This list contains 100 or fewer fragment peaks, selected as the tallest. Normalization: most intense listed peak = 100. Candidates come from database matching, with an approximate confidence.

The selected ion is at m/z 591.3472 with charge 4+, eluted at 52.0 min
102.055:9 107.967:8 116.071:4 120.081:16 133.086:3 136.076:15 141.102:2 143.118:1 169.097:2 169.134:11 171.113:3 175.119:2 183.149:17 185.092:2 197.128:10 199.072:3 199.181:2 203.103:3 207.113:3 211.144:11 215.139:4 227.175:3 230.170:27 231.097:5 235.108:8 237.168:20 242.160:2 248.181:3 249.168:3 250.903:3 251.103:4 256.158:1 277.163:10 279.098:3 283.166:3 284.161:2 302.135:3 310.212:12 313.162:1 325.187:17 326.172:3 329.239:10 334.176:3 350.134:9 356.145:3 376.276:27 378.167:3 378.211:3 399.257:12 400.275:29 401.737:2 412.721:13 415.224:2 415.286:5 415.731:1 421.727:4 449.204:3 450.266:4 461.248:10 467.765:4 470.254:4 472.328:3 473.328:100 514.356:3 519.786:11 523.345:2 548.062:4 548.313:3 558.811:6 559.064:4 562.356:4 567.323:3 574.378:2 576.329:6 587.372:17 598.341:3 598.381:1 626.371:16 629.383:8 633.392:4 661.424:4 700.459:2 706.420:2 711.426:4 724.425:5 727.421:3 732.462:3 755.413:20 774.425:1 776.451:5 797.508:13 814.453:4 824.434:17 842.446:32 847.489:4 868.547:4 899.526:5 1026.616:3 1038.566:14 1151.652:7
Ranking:
1) [TMT6plex]-VAPEESPVLLTEAPLNPK[TMT6plex], 0.99
Modifications: a TMT 6/10/11-plex tag on the N-terminus and a TMT 6/10/11-plex tag on K18
Formula: C102[13C]8H182N22[15N]2O32
Theoretical neutral mass: 2361.3561 Da
Explained intensity: 64%
Backbone bonds with an ion: 13 of 17
Source protein: Skeletal muscle actin 1 (ActSK1, A0A0B5J9E4)
Location: 97-114
Observed mass: 2361.360 Da
Order not fixed by the main ion series: P3-E4, P7-V8, L10-E12
Interpreted peaks: y1+ 376.276, y2+ 473.328, y2++ 237.168, y3+ 587.372, y4+ 700.459, y5+ 797.508, y5++ 399.257, y6+ 868.547, b1+ 329.239, b2+ 400.275, b4+ 626.371, b5+ 755.413, b6+ 842.446, b8+ 1038.566, b9+ 1151.652, b6-H2O+ 824.434, a5+ 727.421, a6+ 814.453, int. AP-CO 141.102, int. AP 169.097, int. PV-CO 169.134, int. PL-CO 183.149, int. SP 185.092, int. PV 197.128, int. LL-CO 199.181, int. TE-CO 203.103, int. PL 211.144, int. LT 215.139, int. LL 227.175, int. TE 231.097, int. SPV 284.161, int. TEA 302.135, int. PVL 310.212, int. PLN 325.187, int. PEE 356.145, immonium E 102.055, whole tag 230.170

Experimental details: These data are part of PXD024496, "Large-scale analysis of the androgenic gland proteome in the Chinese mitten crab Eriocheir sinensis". organism=Eriocheir sinensis. Sample conditions: material: androgenic gland. Digestion of the proteins employed trypsin. Data were collected with HCD fragmentation on Q Exactive HF.